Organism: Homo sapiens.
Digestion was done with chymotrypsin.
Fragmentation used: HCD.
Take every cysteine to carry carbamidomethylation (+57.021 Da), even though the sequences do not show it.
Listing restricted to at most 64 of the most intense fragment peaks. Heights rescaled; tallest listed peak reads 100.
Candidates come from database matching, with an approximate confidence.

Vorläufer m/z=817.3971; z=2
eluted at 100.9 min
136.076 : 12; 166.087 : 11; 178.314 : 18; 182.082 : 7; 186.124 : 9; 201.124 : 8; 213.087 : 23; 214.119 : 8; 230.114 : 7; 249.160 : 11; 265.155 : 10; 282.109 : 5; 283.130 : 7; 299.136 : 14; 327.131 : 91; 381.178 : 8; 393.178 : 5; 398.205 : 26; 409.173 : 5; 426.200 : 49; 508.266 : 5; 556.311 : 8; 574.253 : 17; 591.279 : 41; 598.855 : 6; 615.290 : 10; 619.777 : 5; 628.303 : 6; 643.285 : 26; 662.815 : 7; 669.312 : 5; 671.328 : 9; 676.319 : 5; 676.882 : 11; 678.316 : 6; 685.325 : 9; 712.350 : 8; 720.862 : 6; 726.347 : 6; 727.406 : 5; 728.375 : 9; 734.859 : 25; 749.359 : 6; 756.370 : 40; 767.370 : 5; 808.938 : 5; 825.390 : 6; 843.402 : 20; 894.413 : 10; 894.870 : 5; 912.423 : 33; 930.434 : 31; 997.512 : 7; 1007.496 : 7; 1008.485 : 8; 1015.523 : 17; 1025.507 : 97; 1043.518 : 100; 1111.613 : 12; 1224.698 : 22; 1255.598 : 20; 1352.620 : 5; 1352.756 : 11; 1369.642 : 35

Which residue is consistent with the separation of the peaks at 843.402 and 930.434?
The observed gap, 87.032, agrees with the residue mass of serine (S), 87.032.

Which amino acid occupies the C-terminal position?
F (phenylalanine).

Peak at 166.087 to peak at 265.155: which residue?
Taking the difference yields 99.068, in agreement with valine (V), residue mass 99.068.

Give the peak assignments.
166.087 = y1, 265.155 = y2, 591.279 = y5, 643.285 = b5, 756.370 = b6, 843.402 = b7, 930.434 = b8, 1043.518 = b9, 1255.598 = b11, 628.303 = b11^2, 1369.642 = b12, 685.325 = b12^2, 734.859 = b13^2, 574.253 = y5-NH3, 825.390 = b7-H2O, 912.423 = b8-H2O, 1025.507 = b9-H2O, 1352.620 = b12-NH3, 676.319 = b12-H2O^2, 726.347 = b13-NH3^2, 249.160 = a2, 615.290 = a5, 728.375 = a6, 1015.523 = a9, 186.124 = int(NV-CO), 201.124 = int(IS), 213.087 = int(PD), 214.119 = int(NV), 327.131 = int(PDN), 426.200 = int(PDNV), 136.076 = imm(Y)

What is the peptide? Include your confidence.
- LYDNHISSLPDNVF | 0.99

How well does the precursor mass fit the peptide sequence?
Theoretical m/z = 817.3965, thus error = +0.8 ppm.

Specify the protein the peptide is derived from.
Leucine-rich repeat-containing protein 15 (LRRC15, Q8TF66), residues 300 to 313.

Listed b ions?
b5, b6, b7, b8, b9, b11, b12 and b13.